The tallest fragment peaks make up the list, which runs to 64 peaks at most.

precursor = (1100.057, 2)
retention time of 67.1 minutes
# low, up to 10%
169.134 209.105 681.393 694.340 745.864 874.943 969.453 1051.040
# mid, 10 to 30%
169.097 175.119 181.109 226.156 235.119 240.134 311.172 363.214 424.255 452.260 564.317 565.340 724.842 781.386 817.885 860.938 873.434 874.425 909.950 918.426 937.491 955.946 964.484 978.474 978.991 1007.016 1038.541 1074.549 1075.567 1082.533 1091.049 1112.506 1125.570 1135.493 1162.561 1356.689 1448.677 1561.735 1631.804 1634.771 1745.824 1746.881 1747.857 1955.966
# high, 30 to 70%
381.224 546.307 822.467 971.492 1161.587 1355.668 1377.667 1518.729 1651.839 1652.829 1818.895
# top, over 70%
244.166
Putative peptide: VSAPVNLYH(cam)SHDAWLAHPK
Match confidence: fairly high, 90%
Theoretical neutral mass: 2198.1021 Da; Explained intensity: 65%; Protein: Egg-specific protein (693022, Q17219); Position in protein: 490-508; Observed mass: 2198.099 Da; Order not shown by the fragments: V1-S2, P4-V5, P18-K19
Peak identities: 244.17 is y2, 381.22 is y3, 452.26 is y4, 565.34 is y5, 822.47 is y7, 937.49 is y8, 1074.55 is y9, 1161.59 is y10, 1355.67 is y11, 1518.73 is y12, 1631.80 is y13, 1745.82 is y14, 873.43 is y14^2, 971.49 is y16^2, 1007.02 is y17^2, 681.39 is b7, 1038.54 is b9, 1125.57 is b10, 1377.67 is b12, 1448.68 is b13, 724.84 is b13^2, 1634.77 is b14, 817.89 is b14^2, 1747.86 is b15, 874.43 is b15^2, 1818.90 is b16, 909.95 is b16^2, 1955.97 is b17, 978.47 is b17^2, 226.16 is y2-H2O, 363.21 is y3-H2O, 169.10 is b2-H2O, 240.13 is b3-H2O, 1091.05 is precursor-H2O^2, 181.11 is AH-CO internal, 209.11 is AH internal, 235.12 is HP internal, 311.17 is PVN internal, 424.26 is PVNL internal

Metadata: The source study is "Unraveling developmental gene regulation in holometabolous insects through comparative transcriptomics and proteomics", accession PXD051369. The sample originates from Bombyx mori. Experimental condition: material: whole animal; time: egg, freshly laid (white); stage: egg. Proteolysis was carried out with trypsin. Precursors were fragmented using HCD; instrument: Orbitrap Exploris 480.